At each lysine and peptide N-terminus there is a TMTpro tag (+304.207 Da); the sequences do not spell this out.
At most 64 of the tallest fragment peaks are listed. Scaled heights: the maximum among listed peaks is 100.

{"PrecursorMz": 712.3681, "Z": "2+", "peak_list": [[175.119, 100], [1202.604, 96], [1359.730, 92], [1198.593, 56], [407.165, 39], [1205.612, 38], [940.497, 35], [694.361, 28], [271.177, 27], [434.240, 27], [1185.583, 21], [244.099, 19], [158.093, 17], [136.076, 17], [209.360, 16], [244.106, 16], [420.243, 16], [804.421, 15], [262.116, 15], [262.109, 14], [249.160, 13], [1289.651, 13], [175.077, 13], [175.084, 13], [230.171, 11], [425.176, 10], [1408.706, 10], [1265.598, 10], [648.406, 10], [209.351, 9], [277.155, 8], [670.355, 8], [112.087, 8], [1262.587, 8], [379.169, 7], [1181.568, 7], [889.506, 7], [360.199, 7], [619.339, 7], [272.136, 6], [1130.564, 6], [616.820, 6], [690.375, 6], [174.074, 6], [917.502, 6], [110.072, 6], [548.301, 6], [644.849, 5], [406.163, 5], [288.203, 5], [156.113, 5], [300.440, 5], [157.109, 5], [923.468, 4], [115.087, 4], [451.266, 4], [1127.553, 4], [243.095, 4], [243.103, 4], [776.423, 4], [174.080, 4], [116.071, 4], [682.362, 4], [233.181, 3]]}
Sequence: DQAANLM(+15.99)ANR
Estimated probability: 99%
Modifications: oxidation on M7 | Chemical formula: C51[13C]7H99N17[15N]2O20S | Calculated monoisotopic mass: 1422.7210 Da | Error: +0.5 ppm | Share of listed intensity explained: 24% | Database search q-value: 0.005 | Source protein: Dystrophin (DMD, P11532) | Residues: 1736-1745 | Taxon: Homo sapiens | Order not fixed by the main ion series: A8-N9
Fragment annotation:
175.119	y1
360.199	y3
420.243	b1
548.301	b2
619.339	b3
690.375	b4
804.421	b5
917.502	b6
157.109	y1-H2O
158.093	y1-NH3
272.136	y2-NH3
940.497	y9-CH4SO
776.423	a5
889.506	a6
112.087	immonium R-NH3

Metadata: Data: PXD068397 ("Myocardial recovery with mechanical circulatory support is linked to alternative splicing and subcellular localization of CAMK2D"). Taxon: Homo sapiens. The digest was prepared with trypsin. Acquisition instrument: Q Exactive HF-X. The peak lists were processed by MaxQuant, which moves fragments of known charge to their 1+ m/z.